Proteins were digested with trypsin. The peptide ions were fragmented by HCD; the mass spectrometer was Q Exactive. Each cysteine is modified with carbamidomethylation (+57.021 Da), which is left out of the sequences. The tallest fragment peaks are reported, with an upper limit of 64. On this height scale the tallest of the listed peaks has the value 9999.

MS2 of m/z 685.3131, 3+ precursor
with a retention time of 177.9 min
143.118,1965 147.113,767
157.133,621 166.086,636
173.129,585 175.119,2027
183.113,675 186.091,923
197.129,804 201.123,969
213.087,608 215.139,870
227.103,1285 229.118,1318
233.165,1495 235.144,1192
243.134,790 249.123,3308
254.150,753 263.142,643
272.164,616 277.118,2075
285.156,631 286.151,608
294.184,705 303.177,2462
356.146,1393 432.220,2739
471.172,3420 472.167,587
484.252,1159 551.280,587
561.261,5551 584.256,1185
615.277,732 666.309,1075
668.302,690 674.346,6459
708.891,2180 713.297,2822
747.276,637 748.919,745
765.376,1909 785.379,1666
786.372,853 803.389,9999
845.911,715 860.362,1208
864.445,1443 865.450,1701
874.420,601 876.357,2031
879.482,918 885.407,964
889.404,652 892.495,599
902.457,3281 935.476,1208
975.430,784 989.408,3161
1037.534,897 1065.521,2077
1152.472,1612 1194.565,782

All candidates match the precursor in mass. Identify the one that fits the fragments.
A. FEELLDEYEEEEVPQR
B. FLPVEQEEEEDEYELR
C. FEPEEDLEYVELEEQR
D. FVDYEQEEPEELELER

Best fit: C

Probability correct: 0.99
Labelled peaks: y1 = 175.119 | internal DL-CO = 201.123 | internal LE-CO = 215.139 | internal EP = 227.103 | internal DL = 229.118 | internal LE = 243.134 | a2 = 249.123 | b2 = 277.118 | y2-NH3 = 286.151 | y2 = 303.177 | internal EPE = 356.146 | y3 = 432.220 | internal PEED = 471.172 | y4 = 561.261 | internal PEEDL = 584.256 | y5 = 674.346 | internal PEEDLE = 713.297 | b6 = 747.276 | y6-H2O = 785.379 | y6 = 803.389 | b7 = 860.362 | y14(2+) = 889.404 | y7 = 902.457 | b8 = 989.408 | y8 = 1065.521 | b9 = 1152.472 | y9 = 1194.565
Probably mixed in: VGQQAPDFTATAVVDQEFK (3+, m/z 684.34): y1 = 147.113 | b3 = 285.156 | b5 = 484.252 | y4 = 551.280 | y5 = 666.309 | y6 = 765.376 | y7 = 864.445